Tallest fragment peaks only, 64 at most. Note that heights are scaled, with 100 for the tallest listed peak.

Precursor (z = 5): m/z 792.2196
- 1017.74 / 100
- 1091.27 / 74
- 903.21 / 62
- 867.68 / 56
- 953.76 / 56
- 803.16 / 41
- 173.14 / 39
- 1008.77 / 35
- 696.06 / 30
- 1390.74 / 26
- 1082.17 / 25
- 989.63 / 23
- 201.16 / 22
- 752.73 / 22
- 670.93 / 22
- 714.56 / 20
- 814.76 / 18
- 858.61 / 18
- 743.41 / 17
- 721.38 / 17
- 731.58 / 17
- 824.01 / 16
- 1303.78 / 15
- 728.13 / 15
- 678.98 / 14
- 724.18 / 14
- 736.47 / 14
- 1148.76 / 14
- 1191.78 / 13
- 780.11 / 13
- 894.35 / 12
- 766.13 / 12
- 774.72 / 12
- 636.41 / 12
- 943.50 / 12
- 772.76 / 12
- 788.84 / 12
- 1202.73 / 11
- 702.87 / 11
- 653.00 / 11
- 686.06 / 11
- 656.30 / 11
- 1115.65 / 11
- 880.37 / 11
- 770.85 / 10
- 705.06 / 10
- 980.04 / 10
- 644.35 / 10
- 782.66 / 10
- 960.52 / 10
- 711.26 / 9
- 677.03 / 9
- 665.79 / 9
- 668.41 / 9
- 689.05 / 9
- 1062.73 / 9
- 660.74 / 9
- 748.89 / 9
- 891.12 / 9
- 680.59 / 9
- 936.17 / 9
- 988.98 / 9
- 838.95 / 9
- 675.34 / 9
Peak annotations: y6 at 675.34; y10 at 1115.65; y11 at 1202.73; y12 at 1303.78; y13 at 1390.74; y13(2+) at 696.06; y14(2+) at 752.73; y15(2+) at 803.16; y16(2+) at 867.68; y17(2+) at 903.21; y19(2+) at 988.98; y20(2+) at 1017.74; y20(3+) at 678.98; y21(2+) at 1091.27; b2 at 201.16; b10 at 943.50; y20-H2O(2+) at 1008.77; b7-H2O at 668.41; a2 at 173.14; y18(2+) or b19-H2O(2+) at 953.76
Top hit: SISPITSSAVGKEAFTSLFGATAETLSTSTTTHVTKTVK (confidence 90%)
Modified residues: none
Formula: C173H286N44O61
Precursor mass error: -0.4 ppm
Backbone bonds with an ion: 14 of 38
From protein: Band 4.1-like protein 1 isoform X1 (EPB41L1, A0ABM5G606)
Residues: 1801-1839
Organism: Pogona vitticeps
Observed mass: 3956.062 Da

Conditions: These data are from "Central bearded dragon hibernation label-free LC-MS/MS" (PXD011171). This sample is of Pogona vitticeps origin. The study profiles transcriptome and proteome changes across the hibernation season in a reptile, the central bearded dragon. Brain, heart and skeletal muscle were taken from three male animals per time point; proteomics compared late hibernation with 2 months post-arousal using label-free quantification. Enzyme used for proteolysis: trypsin. The instrument used was Orbitrap Fusion Lumos. Expect fragment mass errors of up to 0.5 m/z.